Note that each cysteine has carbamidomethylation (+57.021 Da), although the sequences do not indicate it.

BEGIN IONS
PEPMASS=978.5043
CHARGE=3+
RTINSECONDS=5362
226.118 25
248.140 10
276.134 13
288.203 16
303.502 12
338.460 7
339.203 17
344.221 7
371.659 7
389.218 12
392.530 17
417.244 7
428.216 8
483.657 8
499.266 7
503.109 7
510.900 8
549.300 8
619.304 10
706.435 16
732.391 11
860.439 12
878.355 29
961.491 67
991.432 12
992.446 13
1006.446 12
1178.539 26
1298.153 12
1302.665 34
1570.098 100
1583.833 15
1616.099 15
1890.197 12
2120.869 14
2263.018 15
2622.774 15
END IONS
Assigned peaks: 961.491 = y8; 1302.665 = y11; 339.203 = internal IQP; 288.203 = y2; 276.134 = b2; 389.218 = b3; 860.439 = y7; 732.391 = y6; 619.304 = y5; 248.140 = a2; 499.266 = b4-H2O; 417.244 = y3
Peptide call: QFIQPIVNEFQSSINNLTQLSDEIR (high, 90%)
Chemical formula: C129H205N35O43; Theoretical neutral mass: 2932.4931 Da; Matched intensity: 34%; Bond coverage: 9 of 24; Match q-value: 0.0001; Measured neutral mass: 2932.491 Da; Order not fixed by the main ion series: Q1-F2, Q4-I14, N15-L17, S21-D22, I24-R25

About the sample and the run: The specimen is from Schistosoma mansoni. The sample: material: esophageal fragment; time: adult, 45 days after mouse infection. Digestion of the proteins employed trypsin.